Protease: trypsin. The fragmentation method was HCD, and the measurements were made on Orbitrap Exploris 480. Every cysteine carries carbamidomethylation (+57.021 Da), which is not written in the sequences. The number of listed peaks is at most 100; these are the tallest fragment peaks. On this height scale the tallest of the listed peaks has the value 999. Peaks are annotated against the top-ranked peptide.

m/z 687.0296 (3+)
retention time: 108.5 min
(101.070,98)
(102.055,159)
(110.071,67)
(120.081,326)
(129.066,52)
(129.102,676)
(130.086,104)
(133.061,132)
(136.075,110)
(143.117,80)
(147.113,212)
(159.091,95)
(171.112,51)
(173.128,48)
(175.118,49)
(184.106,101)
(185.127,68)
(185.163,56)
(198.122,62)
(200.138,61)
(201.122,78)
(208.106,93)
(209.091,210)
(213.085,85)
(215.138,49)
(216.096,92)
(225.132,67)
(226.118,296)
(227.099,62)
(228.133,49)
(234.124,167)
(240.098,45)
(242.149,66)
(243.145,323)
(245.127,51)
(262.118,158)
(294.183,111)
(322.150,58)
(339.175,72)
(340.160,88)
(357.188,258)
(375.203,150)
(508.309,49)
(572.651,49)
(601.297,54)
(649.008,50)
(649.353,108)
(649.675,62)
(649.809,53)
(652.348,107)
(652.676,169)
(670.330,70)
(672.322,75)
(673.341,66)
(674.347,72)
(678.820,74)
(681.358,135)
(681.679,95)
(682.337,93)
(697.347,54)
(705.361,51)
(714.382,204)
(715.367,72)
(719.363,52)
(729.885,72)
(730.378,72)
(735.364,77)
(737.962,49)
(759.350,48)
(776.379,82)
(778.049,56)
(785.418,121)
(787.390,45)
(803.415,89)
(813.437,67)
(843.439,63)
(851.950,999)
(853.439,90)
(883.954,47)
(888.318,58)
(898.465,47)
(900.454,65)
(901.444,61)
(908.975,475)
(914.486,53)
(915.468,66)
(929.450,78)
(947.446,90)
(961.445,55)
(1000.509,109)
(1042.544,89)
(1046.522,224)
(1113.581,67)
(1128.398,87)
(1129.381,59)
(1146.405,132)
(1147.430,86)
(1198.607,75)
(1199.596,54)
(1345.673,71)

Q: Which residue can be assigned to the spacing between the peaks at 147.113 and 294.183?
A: The difference is 147.070, which corresponds to phenylalanine (F), residue mass 147.068.

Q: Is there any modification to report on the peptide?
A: No.

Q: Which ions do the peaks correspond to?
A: imm E at 102.06 | imm F at 120.08 | y1-H2O at 129.10 | y1-NH3 at 130.09 | y1 at 147.11 | b2-H2O at 225.13 | b2-NH3 at 226.12 | b2 at 243.15 | y2 at 294.18 | b3-H2O at 339.18 | b3-NH3 at 340.16 | b3 at 357.19 | y4 at 508.31 | b5 at 601.30 | y16+++ at 649.01 | y11++ at 673.34 | parent-NH3+++ at 681.36 | b6 at 714.38 | y12++ at 729.89 | b13++ at 776.38 | y13++ at 803.42 | b7-H2O at 843.44 | y14++ at 851.95 | y15-NH3++ at 900.45 | b8-NH3 at 901.44 | y15++ at 908.98 | y10 at 1198.61 | y11 at 1345.67

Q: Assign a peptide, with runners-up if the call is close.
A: NKNPFLFGSNRFETLFK
ID confidence: 0.99